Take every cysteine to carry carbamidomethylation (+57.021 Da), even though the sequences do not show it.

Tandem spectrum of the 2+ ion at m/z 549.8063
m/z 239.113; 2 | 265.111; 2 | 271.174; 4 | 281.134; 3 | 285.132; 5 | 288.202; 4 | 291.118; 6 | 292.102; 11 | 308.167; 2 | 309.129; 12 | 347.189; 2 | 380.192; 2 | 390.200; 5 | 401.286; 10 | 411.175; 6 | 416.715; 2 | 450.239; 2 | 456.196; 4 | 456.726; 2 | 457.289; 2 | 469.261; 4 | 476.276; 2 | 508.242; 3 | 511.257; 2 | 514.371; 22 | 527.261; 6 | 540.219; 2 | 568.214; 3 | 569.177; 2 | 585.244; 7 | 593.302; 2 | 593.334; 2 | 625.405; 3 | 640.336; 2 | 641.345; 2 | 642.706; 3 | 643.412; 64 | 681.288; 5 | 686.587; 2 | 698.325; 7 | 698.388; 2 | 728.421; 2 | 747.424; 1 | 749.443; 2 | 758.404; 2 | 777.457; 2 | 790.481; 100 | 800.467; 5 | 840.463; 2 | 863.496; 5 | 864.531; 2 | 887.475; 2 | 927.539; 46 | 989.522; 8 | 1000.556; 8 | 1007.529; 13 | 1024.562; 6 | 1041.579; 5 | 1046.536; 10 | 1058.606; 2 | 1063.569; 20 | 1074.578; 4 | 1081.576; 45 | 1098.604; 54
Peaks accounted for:
y2: 288.202
y3: 401.286
y4: 514.371
y5: 643.412
y6: 790.481
y7: 927.539
y8: 1041.579
b3: 309.129
b4: 456.196
b5: 585.244
b6: 698.325
y2-NH3: 271.174
y5-H2O: 625.405
y8-NH3: 1024.562
b3-H2O: 291.118
b3-NH3: 292.102
b5-NH3: 568.214
a3: 281.134
prec: 1098.604
int. HF: 285.132
int. FEI: 390.200
int. HFEI: 527.261
Proposed peptide: GNHFEIIIR 0.99
Modified residues: none
Elemental formula: C50H79N15O13
Theoretical neutral mass: 1097.5982 Da
Share of listed intensity explained: 67%
Protein's organism: Mus musculus
Residues whose order the peaks leave open: I8-R9

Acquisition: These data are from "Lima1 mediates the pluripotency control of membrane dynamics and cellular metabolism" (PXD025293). Organism of origin: Mus musculus. enzyme=trypsin. Recorded on timsTOF Pro. Fragments with a clear isotope pattern were recalculated as singly charged ions.